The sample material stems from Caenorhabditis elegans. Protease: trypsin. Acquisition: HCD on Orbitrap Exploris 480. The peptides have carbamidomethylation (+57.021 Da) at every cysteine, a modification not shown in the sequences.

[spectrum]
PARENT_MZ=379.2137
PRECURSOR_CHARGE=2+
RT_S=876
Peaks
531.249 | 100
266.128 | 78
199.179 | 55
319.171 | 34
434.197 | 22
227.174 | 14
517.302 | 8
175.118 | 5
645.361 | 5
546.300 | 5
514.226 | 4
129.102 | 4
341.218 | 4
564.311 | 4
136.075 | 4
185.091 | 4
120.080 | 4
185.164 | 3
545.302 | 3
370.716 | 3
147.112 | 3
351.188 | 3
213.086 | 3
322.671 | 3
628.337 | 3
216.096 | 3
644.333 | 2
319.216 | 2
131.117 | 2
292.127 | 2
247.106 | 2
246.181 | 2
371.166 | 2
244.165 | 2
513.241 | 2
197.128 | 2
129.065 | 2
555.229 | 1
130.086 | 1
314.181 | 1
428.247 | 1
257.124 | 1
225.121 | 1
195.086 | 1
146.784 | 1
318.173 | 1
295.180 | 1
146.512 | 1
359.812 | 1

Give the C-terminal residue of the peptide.
Arginine (R)

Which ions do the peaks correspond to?
175.118 y1 +R | 319.171 y3 +GS | 434.197 y4 +D | 531.249 y5 +P | 266.128 y5^2 | 644.333 y6 +L | 322.671 y6^2 | 227.174 b2 +IL | 513.241 y5-H2O | 514.226 y5-NH3 | 257.124 y5-H2O^2 | 199.179 a2 | 185.091 internal PD-CO | 213.086 internal PD

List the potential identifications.
ILPDGSR
Confidence: confident, 99%

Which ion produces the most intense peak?
m/z 531.249: y5, the last 5 residues (PDGSR), charge 1+.

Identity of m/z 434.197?
The ion at m/z 434.197 is y4, corresponding to the last 4 residues (DGSR), charge 1+.

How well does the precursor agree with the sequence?
Referenced to the computed m/z of 379.2138, the error is -0.2 ppm.

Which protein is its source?
Long-chain-fatty-acid--CoA ligase (acs-13, V6CLI5), residues 91 to 97.